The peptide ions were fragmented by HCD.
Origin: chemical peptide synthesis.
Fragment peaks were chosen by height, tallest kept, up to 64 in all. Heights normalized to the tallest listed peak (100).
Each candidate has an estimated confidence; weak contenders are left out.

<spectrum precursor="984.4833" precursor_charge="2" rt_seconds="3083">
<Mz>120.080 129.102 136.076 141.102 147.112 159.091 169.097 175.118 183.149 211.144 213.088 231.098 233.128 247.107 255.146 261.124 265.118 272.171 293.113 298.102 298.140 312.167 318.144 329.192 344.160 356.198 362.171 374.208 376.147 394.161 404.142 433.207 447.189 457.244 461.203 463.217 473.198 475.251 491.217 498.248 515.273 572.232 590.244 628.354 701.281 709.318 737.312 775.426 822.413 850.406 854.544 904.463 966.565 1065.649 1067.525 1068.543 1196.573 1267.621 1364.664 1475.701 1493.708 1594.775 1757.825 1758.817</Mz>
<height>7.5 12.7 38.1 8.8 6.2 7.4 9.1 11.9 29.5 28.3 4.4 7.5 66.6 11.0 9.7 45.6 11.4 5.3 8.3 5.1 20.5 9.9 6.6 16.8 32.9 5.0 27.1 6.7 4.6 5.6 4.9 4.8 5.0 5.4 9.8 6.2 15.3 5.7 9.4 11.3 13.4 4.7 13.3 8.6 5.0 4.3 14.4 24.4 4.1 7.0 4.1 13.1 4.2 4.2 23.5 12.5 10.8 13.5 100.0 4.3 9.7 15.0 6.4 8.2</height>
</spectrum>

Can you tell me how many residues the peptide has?
Residues: 16.

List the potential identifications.
IPYTEPAEYEFLWGPR (99%)

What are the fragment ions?
175.118	y1
272.171	y2
329.192	y3
515.273	y4
628.354	y5
775.426	y6
904.463	y7
1067.525	y8
1196.573	y9
1267.621	y10
1364.664	y11
1493.708	y12
1594.775	y13
1757.825	y14
211.144	b2
374.208	b3
475.251	b4
255.146	y2-NH3
312.167	y3-NH3
498.248	y4-NH3
1475.701	y12-H2O
356.198	b3-H2O
457.244	b4-H2O
183.149	a2
141.102	internal PA-CO
169.097	internal PA
213.088	internal TE-H2O
231.098	internal TE
233.128	internal PY-CO
247.107	internal YT-H2O
261.124	internal PY
265.118	internal YT
293.113	internal EY
298.140	internal EPA
344.160	internal PYT-H2O
362.171	internal PYT
376.147	internal YTE-H2O
394.161	internal YTE
461.203	internal PAEY
491.217	internal PYTE
590.244	internal PAEYE
737.312	internal PAEYEF
120.080	immonium F
136.076	immonium Y
159.091	immonium W
1758.817	y14 iso1

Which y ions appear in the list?
y1, y2, y3, y4, y5, y6, y7, y8, y9, y10, y11, y12, y13 and y14.

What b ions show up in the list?
b2, b3 and b4.

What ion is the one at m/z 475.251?
m/z 475.251 is assigned as b4, that is, the first 4 residues (IPYT), charge 1+.

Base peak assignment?
The ion at m/z 1364.664 is y11, corresponding to the last 11 residues (PAEYEFLWGPR), charge 1+.